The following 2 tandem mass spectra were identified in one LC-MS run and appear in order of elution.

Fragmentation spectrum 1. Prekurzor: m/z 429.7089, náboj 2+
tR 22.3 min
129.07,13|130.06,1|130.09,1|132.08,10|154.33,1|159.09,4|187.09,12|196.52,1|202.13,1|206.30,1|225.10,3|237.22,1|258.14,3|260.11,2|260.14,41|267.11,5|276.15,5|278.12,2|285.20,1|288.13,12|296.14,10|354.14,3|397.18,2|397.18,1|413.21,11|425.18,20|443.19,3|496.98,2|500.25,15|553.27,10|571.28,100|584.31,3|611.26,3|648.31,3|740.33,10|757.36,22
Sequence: TWASHEK
Posterior probability: 99%
Elemental formula: C38H55N11O12; Calculated mass: 857.4032 Da; Explained intensity: 82%; Bonds covered: 5 of 6; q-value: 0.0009; Measured neutral mass: 857.403 Da; Peptide ends: one end was not made by the enzyme
Interpreted peaks: y1-NH3 (130.09) | immonium W (159.09) | int. SH (225.10) | y2-H2O (258.14) | a2 (260.14) | int. HE (267.11) | y2 (276.15) | int. ASH-H2O (278.12) | b2 (288.13) | int. ASH (296.14) | int. SHE (354.14) | y3 (413.21) | int. ASHE (425.18) | y4 (500.25) | y5-H2O (553.27) | y5 (571.28) | y6-NH3 (740.33) | y6 (757.36)

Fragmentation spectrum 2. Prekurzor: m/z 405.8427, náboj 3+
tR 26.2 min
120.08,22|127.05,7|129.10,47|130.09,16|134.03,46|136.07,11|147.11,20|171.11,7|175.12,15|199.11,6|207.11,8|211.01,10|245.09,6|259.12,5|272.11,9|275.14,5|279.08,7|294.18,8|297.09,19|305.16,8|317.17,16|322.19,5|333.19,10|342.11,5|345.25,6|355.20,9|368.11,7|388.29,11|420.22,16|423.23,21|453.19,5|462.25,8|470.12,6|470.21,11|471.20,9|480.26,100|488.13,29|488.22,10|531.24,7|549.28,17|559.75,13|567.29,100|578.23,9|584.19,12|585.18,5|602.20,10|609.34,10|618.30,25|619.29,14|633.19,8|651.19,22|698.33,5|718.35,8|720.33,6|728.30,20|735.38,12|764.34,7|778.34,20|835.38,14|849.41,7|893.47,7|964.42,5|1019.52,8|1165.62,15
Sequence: C[+58.0055]KPTC[+58.0055]SGTRF
Posterior probability: 90%
Measured neutral mass: 1214.506 Da
Interpreted peaks: immonium F (120.08) | a1 (134.03) | int. PT-CO (171.11) | int. PT (199.11) | b2-H2O (272.11) | y5-H2O 2+ (275.14) | y2-NH3 (305.16) | y2 (322.19) | y3 (423.23) | y4-H2O (462.25) | b4-H2O (470.21) | b4-NH3 (471.20) | y4 (480.26) | b4 (488.22) | y5-H2O (549.28) | y5 (567.29) | y6 (728.30)

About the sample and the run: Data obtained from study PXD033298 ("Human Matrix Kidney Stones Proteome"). The sample was prepared from Homo sapiens. Proteins were digested with trypsin. The experiment used Orbitrap Fusion as its mass spectrometer.